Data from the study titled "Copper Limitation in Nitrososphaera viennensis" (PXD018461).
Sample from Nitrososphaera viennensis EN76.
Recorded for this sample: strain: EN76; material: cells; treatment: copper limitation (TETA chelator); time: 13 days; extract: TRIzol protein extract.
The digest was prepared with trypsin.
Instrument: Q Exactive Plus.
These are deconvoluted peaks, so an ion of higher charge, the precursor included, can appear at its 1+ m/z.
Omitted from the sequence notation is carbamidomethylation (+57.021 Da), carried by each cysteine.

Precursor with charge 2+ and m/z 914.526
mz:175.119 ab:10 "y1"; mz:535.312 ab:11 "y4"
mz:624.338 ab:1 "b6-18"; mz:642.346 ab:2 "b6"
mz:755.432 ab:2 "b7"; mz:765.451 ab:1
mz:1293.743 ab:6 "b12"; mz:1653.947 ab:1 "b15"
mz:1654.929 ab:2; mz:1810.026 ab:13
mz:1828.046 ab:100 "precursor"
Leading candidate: AVEQTLIVVKPDGFRR
Est. probability: 90%
Modifications: none | Molecular formula: C82H138N24O23 | Theoretical neutral mass: 1827.0367 Da | Bond coverage: 4 of 15 | Source protein: Nucleoside diphosphate kinase (NVIE_029280, A0A060HUV7) | Residues: 2-17 | Species: Nitrososphaera viennensis | Precursor neutral mass: 1827.037 Da | Order not fixed by the main ion series: A1-L6, V8-D12, G13-R15